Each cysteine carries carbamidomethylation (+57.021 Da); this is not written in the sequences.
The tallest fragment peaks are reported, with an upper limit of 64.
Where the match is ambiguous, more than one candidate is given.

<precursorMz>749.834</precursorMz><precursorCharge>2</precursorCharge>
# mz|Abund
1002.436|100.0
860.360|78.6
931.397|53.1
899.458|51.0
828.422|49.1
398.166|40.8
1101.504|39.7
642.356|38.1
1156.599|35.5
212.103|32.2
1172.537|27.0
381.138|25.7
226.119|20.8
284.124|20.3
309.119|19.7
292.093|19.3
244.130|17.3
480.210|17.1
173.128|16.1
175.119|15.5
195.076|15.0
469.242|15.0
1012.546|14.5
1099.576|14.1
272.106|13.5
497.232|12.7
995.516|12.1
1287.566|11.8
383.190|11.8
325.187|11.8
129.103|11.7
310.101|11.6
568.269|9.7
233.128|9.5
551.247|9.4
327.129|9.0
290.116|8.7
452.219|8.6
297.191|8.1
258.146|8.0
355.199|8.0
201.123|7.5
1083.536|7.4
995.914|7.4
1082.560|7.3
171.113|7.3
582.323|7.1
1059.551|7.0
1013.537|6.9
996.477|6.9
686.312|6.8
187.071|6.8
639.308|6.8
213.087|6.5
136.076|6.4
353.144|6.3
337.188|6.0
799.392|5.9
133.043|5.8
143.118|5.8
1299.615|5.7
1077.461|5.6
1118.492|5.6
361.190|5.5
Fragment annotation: -
Sequence: none found
Neutral mass: 1497.653 Da

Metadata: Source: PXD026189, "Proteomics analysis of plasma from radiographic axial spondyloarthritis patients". The sample was taken from Homo sapiens. The sample: material: depleted plasma; treatment: adalimumab; clinical group: axial spondyloarthritis, non-responder. Proteolytic enzyme: trypsin. Acquisition instrument: Q Exactive HF.